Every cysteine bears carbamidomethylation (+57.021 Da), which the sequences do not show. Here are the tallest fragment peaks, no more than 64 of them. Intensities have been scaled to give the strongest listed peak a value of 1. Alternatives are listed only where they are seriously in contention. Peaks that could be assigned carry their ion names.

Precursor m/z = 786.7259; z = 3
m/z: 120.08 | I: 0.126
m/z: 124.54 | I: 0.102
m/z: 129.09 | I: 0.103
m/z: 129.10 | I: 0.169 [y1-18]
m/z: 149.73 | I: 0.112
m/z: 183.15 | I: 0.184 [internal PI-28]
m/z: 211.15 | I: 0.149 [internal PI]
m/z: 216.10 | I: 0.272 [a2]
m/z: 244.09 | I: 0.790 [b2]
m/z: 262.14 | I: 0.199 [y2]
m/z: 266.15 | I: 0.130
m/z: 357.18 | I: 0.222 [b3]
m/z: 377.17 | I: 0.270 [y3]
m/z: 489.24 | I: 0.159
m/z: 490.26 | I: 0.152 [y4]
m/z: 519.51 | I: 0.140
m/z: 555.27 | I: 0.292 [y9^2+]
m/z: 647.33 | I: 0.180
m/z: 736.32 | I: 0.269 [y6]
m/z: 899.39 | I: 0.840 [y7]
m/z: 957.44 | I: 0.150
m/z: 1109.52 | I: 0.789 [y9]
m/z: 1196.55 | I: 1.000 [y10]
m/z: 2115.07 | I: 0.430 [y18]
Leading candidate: NELLNLHNTISPIYDMIDDK (prob. 0.90)
Mods: none
Molecular formula: C103H164N26O35S
Calculated mass: 2357.1573 Da
Explained intensity: 83%
Neutral mass: 2357.156 Da
Residues the ladder does not order: N1-E2, L4-I10, P12-I13, D15-M16, D19-K20

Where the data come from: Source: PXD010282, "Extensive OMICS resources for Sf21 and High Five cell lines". Species in the dataset: Spodoptera frugiperda and Trichoplusia ni. Experimental condition: strain: High Five; material: cells; extract: tryptic peptides, high pH reversed-phase prefractionated; method: MaxQuant Andromeda peak list, HCD FTMS. The digesting enzyme was trypsin. Fragment m/z values are singly charged equivalents where a charge could be assigned, and as recorded otherwise.